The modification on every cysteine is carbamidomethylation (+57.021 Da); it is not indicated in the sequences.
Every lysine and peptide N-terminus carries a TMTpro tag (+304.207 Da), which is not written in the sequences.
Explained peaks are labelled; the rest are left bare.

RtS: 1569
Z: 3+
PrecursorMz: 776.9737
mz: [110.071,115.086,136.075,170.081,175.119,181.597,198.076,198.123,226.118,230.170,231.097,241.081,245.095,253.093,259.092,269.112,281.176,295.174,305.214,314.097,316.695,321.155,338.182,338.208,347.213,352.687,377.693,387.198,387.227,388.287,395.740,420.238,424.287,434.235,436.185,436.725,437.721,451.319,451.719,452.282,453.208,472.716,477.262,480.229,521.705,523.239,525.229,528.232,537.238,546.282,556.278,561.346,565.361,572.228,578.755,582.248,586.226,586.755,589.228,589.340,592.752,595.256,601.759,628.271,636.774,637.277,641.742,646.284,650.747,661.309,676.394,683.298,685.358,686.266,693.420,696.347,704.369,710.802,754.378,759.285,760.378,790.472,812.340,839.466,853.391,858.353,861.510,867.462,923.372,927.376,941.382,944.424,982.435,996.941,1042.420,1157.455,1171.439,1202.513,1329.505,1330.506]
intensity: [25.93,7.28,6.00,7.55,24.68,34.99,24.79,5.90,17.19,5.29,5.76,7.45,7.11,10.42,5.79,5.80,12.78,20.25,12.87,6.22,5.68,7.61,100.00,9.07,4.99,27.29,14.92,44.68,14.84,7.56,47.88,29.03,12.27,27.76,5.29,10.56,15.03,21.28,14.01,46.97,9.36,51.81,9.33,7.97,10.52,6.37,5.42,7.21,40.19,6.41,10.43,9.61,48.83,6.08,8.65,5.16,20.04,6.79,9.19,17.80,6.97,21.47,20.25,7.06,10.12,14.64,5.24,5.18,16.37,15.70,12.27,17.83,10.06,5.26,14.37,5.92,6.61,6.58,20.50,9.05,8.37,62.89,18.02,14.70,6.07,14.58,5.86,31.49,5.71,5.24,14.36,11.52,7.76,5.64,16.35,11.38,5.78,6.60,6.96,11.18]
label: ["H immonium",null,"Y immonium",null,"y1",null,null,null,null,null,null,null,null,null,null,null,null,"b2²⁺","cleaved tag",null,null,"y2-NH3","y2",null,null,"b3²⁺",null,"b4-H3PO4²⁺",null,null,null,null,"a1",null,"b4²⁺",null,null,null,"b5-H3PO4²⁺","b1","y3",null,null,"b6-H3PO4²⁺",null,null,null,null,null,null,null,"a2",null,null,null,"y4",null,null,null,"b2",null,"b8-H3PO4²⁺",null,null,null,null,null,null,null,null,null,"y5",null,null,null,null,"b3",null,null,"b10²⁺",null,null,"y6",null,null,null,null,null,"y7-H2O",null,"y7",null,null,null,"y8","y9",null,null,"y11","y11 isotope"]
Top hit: FHDS(+79.97)EGDDTEETEDYR - almost certain
PTMs: phosphorylation on S4
Elemental formula: C87[13C]7H135N22[15N]2O43P
Calculated mass: 2327.9028 Da
Error: -1.5 ppm
Backbone bonds with an ion: 14 of 15
From protein: Bcl-2-associated transcription factor 1 (Bclaf1, Q8K019)
Protein positions: 392-407
Organism: Mus musculus

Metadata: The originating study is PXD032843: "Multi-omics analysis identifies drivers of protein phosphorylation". Sample organism: Mus musculus. Conditions of this sample: strain: Collaborative Cross strains (mixed in multiplex); material: heart; treatment: fasted 6 hours; extract: Fe-NTA phosphopeptide enrichment; multiplexed samples: male and female mice of 58 Collaborative Cross strains plus pooled reference. Protease for the digest: trypsin. The fragmentation method was HCD.